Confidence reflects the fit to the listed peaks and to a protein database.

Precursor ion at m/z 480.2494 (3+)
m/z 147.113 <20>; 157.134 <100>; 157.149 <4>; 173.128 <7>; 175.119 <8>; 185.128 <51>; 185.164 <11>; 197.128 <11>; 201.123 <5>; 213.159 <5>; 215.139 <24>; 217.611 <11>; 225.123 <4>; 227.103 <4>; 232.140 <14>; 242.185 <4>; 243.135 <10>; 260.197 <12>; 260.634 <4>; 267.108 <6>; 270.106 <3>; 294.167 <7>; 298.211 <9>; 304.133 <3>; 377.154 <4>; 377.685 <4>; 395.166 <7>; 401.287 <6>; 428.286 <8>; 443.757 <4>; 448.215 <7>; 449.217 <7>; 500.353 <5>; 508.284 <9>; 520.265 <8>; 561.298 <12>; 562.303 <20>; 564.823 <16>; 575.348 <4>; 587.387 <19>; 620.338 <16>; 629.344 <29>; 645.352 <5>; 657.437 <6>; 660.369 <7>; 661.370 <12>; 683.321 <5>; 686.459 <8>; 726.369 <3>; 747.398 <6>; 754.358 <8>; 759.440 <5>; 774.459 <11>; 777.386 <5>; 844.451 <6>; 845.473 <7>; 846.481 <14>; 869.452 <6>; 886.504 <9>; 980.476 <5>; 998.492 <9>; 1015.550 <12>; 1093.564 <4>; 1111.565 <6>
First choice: EHQISPGDFPALK
Confidence in the match: 0.90
Calculated monoisotopic mass: 1437.7252 Da; Error: +0.8 ppm; Matched intensity: 11%; Protein match: EH domain containing 3 (EHD3, A5D7E1); Species: Bos taurus
Matched peaks: 147.113 [y1]; 242.185 [y2-H2O]; 260.197 [y2]; 267.108 [b2]; 377.154 [b3-H2O]; 395.166 [b3]; 428.286 [y4]; 575.348 [y5]; 747.398 [y7]; 844.451 [y8]
Probable second peptide in the scan: IALVITDGR, 2+, precursor 479.29. Ions: 175.119 [y1]; 185.128 [b2]; 232.140 [y2]; 298.211 [b3]; 448.215 [y4]; 561.298 [y5]; 660.369 [y6]

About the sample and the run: This one is from Bos taurus. Digestion was done with trypsin. Run on Q Exactive HF, fragmented with HCD.